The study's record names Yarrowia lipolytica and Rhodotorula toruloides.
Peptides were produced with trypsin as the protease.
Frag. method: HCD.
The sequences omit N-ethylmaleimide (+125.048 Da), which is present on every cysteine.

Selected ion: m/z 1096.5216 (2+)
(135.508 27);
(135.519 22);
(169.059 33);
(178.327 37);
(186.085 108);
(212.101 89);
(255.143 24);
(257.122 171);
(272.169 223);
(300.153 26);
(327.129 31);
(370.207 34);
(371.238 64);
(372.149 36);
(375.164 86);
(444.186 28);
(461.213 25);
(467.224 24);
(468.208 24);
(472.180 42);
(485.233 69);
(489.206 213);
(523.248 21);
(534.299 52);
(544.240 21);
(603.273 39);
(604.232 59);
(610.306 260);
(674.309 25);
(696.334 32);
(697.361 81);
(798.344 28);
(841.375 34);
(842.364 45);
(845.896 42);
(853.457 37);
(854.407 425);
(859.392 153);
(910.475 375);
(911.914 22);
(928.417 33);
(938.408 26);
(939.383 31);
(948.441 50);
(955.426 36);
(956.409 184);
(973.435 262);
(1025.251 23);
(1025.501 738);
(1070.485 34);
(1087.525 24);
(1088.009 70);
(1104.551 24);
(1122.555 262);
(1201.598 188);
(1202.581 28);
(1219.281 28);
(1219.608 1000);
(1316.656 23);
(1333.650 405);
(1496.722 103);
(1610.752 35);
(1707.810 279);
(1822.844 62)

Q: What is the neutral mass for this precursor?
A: That works out to 2191.029 Da: (m/z − 1.00728) × 2.

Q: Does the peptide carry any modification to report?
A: No, none.

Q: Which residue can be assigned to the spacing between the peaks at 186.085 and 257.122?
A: gap=71.037; residue=alanine (A); residue mass=71.037

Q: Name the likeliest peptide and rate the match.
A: GQALDPNYNPPDGGVYYVPR
Confidence in the match: confident, 99%

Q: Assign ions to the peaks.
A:
169.059	b2-NH3
186.085	b2
212.101	int PN
255.143	y2-NH3
257.122	b3
272.169	y2
300.153	int ALD
327.129	int DPN
370.207	b4
371.238	y3
375.164	int PNY
467.224	b5-H2O
468.208	b5-NH3
485.233	b5
489.206	int PNYN
523.248	int PPDGGV
534.299	y4
610.306	y11++
696.334	b7
697.361	y5
841.375	b8-H2O
842.364	b8-NH3
845.896	y15-NH3++
853.457	y7
854.407	y15++
859.392	b8
910.475	y8
911.914	y16++
955.426	b9-H2O
956.409	b9-NH3
973.435	b9
1025.501	y9
1070.485	b10
1087.525	precursor-H2O++
1088.009	precursor-NH3++
1104.551	y10-H2O
1122.555	y10
1201.598	y11-H2O
1202.581	y11-NH3
1219.608	y11
1333.650	y12
1496.722	y13
1610.752	y14
1707.810	y15
1822.844	y16

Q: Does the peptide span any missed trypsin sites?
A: Zero.

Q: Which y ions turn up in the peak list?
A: y2, y3, y4, y5, y7, y8, y9, y10, y11, y12, y13, y14, y15 and y16.

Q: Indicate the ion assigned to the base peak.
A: m/z 1219.608 is labelled y11, which refers to the last 11 residues (PPDGGVYYVPR), charge 1+.